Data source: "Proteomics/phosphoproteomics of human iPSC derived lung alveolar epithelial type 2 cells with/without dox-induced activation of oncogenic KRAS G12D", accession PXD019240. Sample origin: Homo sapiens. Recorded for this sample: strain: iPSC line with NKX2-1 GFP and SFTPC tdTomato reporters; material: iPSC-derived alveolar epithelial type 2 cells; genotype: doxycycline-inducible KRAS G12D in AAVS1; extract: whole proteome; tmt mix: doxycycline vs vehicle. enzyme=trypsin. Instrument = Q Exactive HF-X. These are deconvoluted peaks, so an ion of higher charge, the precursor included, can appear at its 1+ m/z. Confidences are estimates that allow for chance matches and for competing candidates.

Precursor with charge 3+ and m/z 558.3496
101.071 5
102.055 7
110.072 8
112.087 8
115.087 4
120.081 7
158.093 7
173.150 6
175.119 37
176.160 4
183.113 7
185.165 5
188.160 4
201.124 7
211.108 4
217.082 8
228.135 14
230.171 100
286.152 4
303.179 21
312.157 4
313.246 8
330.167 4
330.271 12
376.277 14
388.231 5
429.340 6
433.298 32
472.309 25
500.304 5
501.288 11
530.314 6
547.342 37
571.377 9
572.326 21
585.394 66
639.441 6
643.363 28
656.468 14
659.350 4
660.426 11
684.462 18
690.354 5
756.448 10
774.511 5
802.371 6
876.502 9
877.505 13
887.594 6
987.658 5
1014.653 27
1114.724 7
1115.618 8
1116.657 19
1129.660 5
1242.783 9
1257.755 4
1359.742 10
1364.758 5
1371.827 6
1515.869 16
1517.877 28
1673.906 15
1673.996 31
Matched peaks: y1 376.277, y2 433.298, y3 547.342, y4 660.426, y6 876.502, b2 228.135, b3 585.394, b4 684.462, y3-NH3 530.314, b2-NH3 211.108, a4 656.468, int ISE-H2O 312.157, int ISE 330.167, int NK[TMT6plex]V 571.377, imm E 102.055, tag ion 230.171
Best match: LNK[TMT6plex]VISELNGK[TMT6plex] - 0.99
Elemental formula: C69[13C]8H135N17[15N]2O21 | Monoisotopic mass: 1672.0289 Da | Backbone bonds with an ion: 8 of 10 | From protein: Large ribosomal subunit protein P2 (RPLP2, P05387) | Protein's organism: Homo sapiens | Residues whose order the peaks leave open: L1-N2, S6-E7